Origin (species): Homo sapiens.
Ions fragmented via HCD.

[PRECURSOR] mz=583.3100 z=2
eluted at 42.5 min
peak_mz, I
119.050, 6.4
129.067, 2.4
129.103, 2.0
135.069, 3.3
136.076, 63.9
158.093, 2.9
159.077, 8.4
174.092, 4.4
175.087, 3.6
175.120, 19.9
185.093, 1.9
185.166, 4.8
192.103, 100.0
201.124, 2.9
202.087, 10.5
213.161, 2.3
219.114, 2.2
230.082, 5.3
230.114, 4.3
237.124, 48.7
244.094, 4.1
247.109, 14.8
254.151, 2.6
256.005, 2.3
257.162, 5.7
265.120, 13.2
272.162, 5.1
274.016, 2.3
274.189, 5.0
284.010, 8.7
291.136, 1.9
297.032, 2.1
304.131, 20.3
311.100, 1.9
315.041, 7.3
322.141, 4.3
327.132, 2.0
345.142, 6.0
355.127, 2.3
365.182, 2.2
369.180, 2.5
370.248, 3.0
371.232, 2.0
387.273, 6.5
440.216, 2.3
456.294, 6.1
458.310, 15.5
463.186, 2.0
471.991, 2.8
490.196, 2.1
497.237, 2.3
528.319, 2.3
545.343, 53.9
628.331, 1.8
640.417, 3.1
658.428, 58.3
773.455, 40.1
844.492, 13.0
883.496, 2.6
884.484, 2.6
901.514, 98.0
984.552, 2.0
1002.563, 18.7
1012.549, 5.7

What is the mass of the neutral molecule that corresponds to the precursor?
Neutral mass = 2 × (m/z − 1.00728) = 1164.605 Da.

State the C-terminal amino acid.
It is arginine (R).

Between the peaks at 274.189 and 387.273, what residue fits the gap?
Gap of 113.084 observed, consistent with residue mass 113.084 for leucine or isoleucine (L/I).

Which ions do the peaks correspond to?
[(175.12, "y1 +R"), (274.19, "y2 +V"), (387.27, "y3 +L"), (458.31, "y4 +A"), (545.34, "y5 +S"), (658.43, "y6 +L"), (773.46, "y7 +D"), (844.49, "y8 +A"), (901.51, "y9 +G"), (1002.56, "y10 +T"), (265.12, "b2 +YT"), (322.14, "b3 +G"), (158.09, "y1-NH3"), (257.16, "y2-NH3"), (370.25, "y3-NH3"), (528.32, "y5-NH3"), (640.42, "y6-H2O"), (883.50, "y9-H2O"), (884.48, "y9-NH3"), (984.55, "y10-H2O"), (247.11, "b2-H2O"), (304.13, "b3-H2O"), (490.20, "b5-H2O"), (237.12, "a2"), (129.07, "internal GA"), (159.08, "internal TG"), (185.17, "internal LV-CO"), (201.12, "internal LS"), (213.16, "internal LV"), (230.11, "internal TGA"), (244.09, "internal GAD"), (254.15, "internal LSA-H2O"), (272.16, "internal LSA"), (345.14, "internal TGAD"), (371.23, "internal SALV"), (136.08, "immonium Y")]

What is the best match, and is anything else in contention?
YTGADLSALVR [0.90]

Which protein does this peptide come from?
Nuclear valosin-containing protein-like (NVL, O15381), residues 788 to 798.